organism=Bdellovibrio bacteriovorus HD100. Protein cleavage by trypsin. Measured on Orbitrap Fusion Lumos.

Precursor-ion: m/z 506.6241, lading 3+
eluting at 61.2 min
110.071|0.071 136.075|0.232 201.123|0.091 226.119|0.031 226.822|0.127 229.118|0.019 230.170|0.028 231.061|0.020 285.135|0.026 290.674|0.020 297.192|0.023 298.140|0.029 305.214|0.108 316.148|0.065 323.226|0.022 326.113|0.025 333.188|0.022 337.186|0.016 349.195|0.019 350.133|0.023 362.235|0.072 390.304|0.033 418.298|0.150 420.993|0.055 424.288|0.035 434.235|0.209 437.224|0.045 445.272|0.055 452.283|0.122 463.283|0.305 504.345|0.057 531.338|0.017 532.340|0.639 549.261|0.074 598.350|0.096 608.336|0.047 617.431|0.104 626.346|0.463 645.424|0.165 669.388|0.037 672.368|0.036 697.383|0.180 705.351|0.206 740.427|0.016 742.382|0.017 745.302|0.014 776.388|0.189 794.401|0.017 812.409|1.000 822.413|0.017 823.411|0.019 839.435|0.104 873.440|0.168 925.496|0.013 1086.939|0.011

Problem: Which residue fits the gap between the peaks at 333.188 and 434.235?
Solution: Observed difference: 101.047. Matching residue: threonine (T). Residue mass: 101.048.

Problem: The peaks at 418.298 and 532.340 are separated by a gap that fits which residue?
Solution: The separation is 114.042, consistent with asparagine (N) at residue mass 114.043.

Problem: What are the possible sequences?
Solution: [+304.2071]-LNIPAGVDTGTR, 99%

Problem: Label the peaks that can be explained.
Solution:
333.19 y_3
434.24 y_4
549.26 y_5
705.35 y_7
776.39 y_8
873.44 y_9
437.22 y_9++
418.30 b_1
532.34 b_2
645.42 b_3
390.30 a_1
504.35 a_2
617.43 a_3
226.12 int PAG
298.14 int VDT-H2O
316.15 int VDT
305.21 intact tag